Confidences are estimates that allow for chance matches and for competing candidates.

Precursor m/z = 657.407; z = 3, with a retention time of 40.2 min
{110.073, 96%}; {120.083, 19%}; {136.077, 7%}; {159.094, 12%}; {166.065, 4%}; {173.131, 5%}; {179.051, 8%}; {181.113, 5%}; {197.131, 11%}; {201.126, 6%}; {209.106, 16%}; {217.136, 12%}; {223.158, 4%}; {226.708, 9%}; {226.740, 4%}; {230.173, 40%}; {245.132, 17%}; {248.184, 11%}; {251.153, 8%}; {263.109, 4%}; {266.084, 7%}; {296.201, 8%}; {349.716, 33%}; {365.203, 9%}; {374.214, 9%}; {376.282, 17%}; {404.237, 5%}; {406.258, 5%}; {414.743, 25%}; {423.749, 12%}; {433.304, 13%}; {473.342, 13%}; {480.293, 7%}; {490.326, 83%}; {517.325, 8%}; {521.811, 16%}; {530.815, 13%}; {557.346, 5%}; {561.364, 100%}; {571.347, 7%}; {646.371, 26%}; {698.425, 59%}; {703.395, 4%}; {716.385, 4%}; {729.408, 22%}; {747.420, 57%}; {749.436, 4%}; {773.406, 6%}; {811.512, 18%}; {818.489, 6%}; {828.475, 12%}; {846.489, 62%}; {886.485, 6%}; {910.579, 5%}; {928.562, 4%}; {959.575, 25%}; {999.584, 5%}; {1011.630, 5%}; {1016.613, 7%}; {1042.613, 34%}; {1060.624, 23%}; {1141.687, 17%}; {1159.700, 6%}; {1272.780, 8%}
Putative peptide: [TMT6plex]-SSLETVLTVLHAGGK[TMT6plex]
Certainty: almost certain, 99%
Alternatives: none found
Modified residues: a TMT 6/10/11-plex tag on the N-terminus and a TMT 6/10/11-plex tag on K15; Chemical formula: C82[13C]8H154N20[15N]2O26; Matched intensity: 74%; Backbone bonds with an ion: 13 of 14; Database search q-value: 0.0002; Observed mass: 1969.199 Da
Peak identities: H immonium (110.073); internal-SL-CO (173.131); internal-HA-CO (181.113); internal-SL (201.126); internal-HA (209.106); internal-LH-CO (223.158); tag ion (230.173); internal-LH (251.153); y5 2+ (349.716); y1 (376.282); b2 (404.237); y6 2+ (406.258); y2 (433.304); y3 (490.326); b3 (517.325); y4 (561.364); b4 (646.371); y5 (698.425); b5-H2O (729.408); b5 (747.420); y6 (811.512); a6 (818.489); b6-H2O (828.475); b6 (846.489); y7 (910.579); b7 (959.575); y8 (1011.630); b8-H2O (1042.613); b8 (1060.624); b9-H2O (1141.687); b9 (1159.700); b10 (1272.780)

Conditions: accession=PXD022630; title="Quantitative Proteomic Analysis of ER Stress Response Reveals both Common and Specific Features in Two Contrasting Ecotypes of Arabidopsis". In terms of species, the sample is from Arabidopsis thaliana. Sample conditions: material: whole seedlings. Enzyme: trypsin. Mass spectrometer: Q Exactive. Fragmentation method: HCD.